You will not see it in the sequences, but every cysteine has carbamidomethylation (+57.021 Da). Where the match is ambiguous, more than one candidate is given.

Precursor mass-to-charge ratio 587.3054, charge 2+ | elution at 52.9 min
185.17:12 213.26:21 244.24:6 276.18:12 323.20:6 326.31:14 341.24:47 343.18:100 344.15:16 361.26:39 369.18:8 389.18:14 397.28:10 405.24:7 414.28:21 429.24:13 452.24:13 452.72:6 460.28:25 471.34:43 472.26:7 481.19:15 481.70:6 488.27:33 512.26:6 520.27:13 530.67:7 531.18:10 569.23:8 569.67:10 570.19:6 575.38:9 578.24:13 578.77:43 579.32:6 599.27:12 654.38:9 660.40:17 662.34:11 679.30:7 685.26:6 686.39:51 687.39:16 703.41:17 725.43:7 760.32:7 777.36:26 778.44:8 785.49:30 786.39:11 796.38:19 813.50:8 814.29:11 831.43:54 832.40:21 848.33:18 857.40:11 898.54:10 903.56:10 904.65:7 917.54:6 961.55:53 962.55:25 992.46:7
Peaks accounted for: 185.17: a2, 213.26: b2, 276.18: y2, 326.31: b3, 389.18: y7++, 397.28: b4, 405.24: y3, 512.26: b5, 520.27: y4, 578.77: p-H2O++, 654.38: b7, 662.34: y6, 760.32: y7-NH3, 777.36: y7, 778.44: y7 M+1, 831.43: y8-NH3, 832.40: y8-NH3 M+1, 848.33: y8, 898.54: b9, 961.55: y9, 962.55: y9 M+1
Peptide: IVLADAADETR (prob. 99%)
PTMs: none | Theoretical neutral mass: 1172.6037 Da | Mass error: -6.4 ppm | Cleavages seen: 7 of 10 | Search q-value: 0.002 | Order not shown by the fragments: I1-V2, T10-R11

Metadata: Organism of origin: Prymnesium parvum. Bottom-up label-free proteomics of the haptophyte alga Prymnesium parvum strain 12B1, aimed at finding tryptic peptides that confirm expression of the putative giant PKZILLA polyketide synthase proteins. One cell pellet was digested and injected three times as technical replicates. The sample: strain: 12B1; material: lyophilized cell pellet; extract: tryptic peptides (urea/SDS lysate). The proteins were cleaved with trypsin. MS/MS on Orbitrap Fusion, fragmentation by CID. MS2 resolution: low (0.5 m/z tolerance).